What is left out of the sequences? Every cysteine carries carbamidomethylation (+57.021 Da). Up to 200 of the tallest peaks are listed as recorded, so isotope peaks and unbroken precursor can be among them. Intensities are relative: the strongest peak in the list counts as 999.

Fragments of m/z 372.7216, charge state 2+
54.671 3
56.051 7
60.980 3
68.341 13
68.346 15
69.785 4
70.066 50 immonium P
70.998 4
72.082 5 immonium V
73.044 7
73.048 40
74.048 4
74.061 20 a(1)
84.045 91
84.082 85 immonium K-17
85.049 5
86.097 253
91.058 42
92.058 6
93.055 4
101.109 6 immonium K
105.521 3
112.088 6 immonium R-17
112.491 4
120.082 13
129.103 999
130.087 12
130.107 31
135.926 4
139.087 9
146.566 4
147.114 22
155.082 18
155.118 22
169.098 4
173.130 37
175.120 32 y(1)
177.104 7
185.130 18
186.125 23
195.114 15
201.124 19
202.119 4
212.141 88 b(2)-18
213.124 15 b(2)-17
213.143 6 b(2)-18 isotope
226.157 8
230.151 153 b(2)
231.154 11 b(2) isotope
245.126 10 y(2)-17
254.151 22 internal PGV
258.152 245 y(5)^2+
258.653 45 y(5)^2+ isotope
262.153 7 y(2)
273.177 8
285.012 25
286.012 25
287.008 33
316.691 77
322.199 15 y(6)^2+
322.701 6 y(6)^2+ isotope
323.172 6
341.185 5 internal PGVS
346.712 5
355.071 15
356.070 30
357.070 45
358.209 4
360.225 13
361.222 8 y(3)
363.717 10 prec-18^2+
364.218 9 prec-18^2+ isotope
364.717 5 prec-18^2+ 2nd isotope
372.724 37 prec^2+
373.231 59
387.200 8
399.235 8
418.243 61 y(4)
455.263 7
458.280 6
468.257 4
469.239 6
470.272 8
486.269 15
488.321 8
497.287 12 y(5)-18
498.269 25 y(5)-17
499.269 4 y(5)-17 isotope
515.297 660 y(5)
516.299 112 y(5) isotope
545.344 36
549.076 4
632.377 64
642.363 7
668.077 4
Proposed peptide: TKPGVSR
Confidence in the match: very high
Formula: C31H57N11O10
Calculated mass: 743.4290 Da
Share of listed intensity explained: 44%
Cleavages seen: 6 of 6
Protein match: Phosphate acetyltransferase (pta, P65862)
Protein positions: 142-148
Measured neutral mass: 743.429 Da
Stretches of unproven order: none

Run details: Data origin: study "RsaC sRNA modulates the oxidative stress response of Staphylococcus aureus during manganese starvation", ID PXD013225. Species sampled: Staphylococcus aureus. The study examines how the atypical small RNA RsaC of Staphylococcus aureus controls the oxidative stress response, manganese import and nutritional immunity. Label-free proteomics compared cytoplasmic proteins of tested strains grown for 6 h in BHI or in manganese-depleted (chelex-treated) BHI with or without added MnCl2. Cytoplasmic protein extracts from cells grown 6 h, trypsin digestion, label-free spectral count nanoLC-MS/MS (TripleTOF 5600 or Q Exactive), in triplicate. The sample: material: cytoplasmic proteins; method: label-free nanoLC-MS/MS. Cleaved with trypsin.